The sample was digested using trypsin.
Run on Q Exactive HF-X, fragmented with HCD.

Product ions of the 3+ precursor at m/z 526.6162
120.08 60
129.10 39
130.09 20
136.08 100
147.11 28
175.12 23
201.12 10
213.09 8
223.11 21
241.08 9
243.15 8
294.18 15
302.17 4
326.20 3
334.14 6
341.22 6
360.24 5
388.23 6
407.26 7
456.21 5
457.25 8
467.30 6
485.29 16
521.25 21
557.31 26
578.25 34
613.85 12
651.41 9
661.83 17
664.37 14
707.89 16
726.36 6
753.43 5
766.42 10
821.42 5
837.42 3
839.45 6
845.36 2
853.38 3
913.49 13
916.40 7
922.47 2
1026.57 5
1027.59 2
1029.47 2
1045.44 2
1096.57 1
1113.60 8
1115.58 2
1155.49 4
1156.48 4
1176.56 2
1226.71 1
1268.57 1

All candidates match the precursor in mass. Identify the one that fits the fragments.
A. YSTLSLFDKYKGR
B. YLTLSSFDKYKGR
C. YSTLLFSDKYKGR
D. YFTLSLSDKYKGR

Candidate A. Matched b and y ion counts: 12 for A, 7 for B, 10 for C and 5 for D.

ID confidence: near certain
Assignments:
- 175.12: y1
- 360.24: y3
- 326.20: y5++
- 766.42: y6
- 913.49: y7
- 457.25: y7++
- 1026.57: y8
- 1113.60: y9
- 557.31: y9++
- 613.85: y10++
- 664.37: y11++
- 707.89: y12++
- 1096.57: y9-NH3
- 334.14: b3-H2O
- 223.11: a2
- 201.12: int LS
- 302.17: int STL
- 120.08: imm. F
- 136.08: imm. Y